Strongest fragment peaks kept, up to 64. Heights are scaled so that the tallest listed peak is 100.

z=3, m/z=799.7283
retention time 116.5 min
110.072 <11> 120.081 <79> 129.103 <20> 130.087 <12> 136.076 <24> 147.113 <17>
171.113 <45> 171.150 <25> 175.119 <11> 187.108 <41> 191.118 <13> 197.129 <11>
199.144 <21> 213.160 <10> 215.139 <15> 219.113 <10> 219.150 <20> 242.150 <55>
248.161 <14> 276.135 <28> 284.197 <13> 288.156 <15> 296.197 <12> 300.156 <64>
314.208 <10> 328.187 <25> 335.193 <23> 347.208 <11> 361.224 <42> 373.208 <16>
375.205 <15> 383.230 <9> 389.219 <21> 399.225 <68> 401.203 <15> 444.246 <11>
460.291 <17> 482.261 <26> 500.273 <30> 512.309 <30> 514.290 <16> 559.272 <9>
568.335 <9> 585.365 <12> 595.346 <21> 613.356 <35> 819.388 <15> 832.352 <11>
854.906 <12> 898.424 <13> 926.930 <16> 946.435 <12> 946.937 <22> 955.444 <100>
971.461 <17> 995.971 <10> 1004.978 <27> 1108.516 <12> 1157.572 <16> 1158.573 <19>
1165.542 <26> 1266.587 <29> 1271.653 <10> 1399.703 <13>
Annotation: 147.113 y1 +K, 248.161 y2 +T, 335.193 y3 +S, 482.261 y4 +F, 971.461 y8, 1108.516 y9 +H, 1165.542 y10 +G, 1266.587 y11 +T, 819.388 y15++, 854.906 y16++ +A, 898.424 y17++ +S, 926.930 y18++ +G, 955.444 y19++ +G, 1004.978 y20++ +V, 171.113 b2 +LG, 242.150 b3 +A, 389.219 b4 +F, 129.103 y1-H2O, 130.087 y1-NH3, 946.435 y19-H2O++, 946.937 y19-NH3++, 995.971 y20-H2O++, 361.224 a4, 191.118 internal-AF-CO, 197.129 internal-LT-H2O, 215.139 internal-LT, 219.113 internal-AF, 276.135 internal-GAF, 375.205 internal-GAFV, 110.072 immonium H, 120.081 immonium F
Assignment: LGAFVGGSAGNSLTGHNNNFFSTK (prob. 99%)
Molecular formula: C105H157N31O34
Bond coverage: 16 of 23
Taxon: Homo sapiens

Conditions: The biological source of the sample is Homo sapiens. Conditions of this sample: material: stimulated saliva; extract: LysC and trypsin digest; method: nano-LC C18 reversed phase, Q Exactive HF, top12 DDA HCD. MS2 fragmentation method: HCD.